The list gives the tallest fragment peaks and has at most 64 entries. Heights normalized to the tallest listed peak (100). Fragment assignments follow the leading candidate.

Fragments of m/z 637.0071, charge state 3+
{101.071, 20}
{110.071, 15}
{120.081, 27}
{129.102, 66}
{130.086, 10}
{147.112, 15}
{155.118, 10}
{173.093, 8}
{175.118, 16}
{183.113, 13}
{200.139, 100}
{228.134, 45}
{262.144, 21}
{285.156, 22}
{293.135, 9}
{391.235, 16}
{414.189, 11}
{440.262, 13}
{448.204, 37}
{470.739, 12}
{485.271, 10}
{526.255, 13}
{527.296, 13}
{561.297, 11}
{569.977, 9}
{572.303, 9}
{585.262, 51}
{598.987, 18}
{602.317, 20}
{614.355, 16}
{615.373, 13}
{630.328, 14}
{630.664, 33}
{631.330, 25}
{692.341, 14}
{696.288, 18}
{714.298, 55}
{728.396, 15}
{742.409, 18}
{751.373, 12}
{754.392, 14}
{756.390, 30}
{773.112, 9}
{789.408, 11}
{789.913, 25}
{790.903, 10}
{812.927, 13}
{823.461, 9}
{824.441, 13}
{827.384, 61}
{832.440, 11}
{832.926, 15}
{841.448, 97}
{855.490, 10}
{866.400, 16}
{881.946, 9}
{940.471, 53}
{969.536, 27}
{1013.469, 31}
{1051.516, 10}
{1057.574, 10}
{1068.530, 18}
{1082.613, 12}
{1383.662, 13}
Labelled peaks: {"200.139": "a2", "841.448": "y15(2+)", "129.102": "y1-18", "827.384": "y7", "714.298": "y6", "940.471": "y8", "585.262": "y5", "228.134": "b2", "448.204": "y4", "756.390": "y13(2+)", "969.536": "b9", "631.330": "p-17(3+)", "285.156": "b3", "262.144": "y2", "101.071": "imm Q", "598.987": "y16(3+)", "1068.530": "y9", "696.288": "y6-18", "728.396": "b7", "832.926": "y15-17(2+)", "110.071": "imm H", "147.112": "y1", "692.341": "y12(2+)", "1383.662": "y12", "526.255": "y9-17(2+)", "812.927": "y14(2+)", "824.441": "b15(2+)", "470.739": "y8(2+)", "1082.613": "b10", "832.440": "y15-18(2+)", "561.297": "y15(3+)", "130.086": "y1-17", "1051.516": "y9-17", "485.271": "b9(2+)", "881.946": "b16(2+)", "293.135": "y5(2+)", "823.461": "b8-18"}
Top hit: NLGLKDSLQLLEHGEDK
Confidence in the match: near certain, 99%
Not ruled out: nothing close
Formula: C82H137N23O29
Theoretical neutral mass: 1907.9953 Da
Mass error: +2.2 ppm
Share of listed intensity explained: 71%
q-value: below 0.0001
Protein match: Methylenetetrahydrofolate reductase (Amuc_1055, B2UQZ6)
Residues: 295-311
Species: Akkermansia muciniphila

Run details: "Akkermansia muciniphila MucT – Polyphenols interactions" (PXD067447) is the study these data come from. This sample is of Akkermansia muciniphila ATCC BAA-835 origin. Sample conditions: strain: MucT (ATCC BAA-835); material: cells; medium: basal medium; treatment: vehicle control; time: 21 h. Proteolysis was carried out with trypsin. Recorded with HCD fragmentation (instrument: Orbitrap Exploris 480).